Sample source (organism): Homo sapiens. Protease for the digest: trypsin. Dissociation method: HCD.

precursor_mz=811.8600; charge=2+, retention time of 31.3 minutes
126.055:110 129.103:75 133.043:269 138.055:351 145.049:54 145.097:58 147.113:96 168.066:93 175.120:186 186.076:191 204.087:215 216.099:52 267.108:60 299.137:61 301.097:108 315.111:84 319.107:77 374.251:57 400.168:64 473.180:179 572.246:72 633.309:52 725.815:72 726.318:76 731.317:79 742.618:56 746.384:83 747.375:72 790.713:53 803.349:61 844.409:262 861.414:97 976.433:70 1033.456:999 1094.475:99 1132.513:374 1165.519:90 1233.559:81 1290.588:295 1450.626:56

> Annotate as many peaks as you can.
y1+ +R	175.120
y3+ +AK	374.251
y6+ +NEE	746.384
y7+ +D	861.414
y8+ +D	976.433
y9+ +G	1033.456
y10+ +V	1132.513
y11+ +T	1233.559
y12+ +G	1290.588
y13+ +C[+57.0215]	1450.626
y13++	725.815
b3-H2O+	315.111
b5-H2O+	473.180
b6-H2O+	572.246
a2+	145.097
precursor-NH3++	803.349
internal-TC[+57.0215]G-H2O	301.097
internal-TC[+57.0215]G	319.107
imm C(cam)	133.043
y13++ isotope	726.318

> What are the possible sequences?
ATC[+57.0215]GTVGDDNEEAKR (99%)

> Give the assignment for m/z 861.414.
m/z 861.414 corresponds to y7+, i.e. the last 7 residues (DNEEAKR), charge 1+.

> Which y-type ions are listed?
y1, y3, y6, y7, y8, y9, y10, y11, y12 and y13.

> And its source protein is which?
Coilin (COIL, P38432), residues 168 to 182.

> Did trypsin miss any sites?
1 skipped, after K14.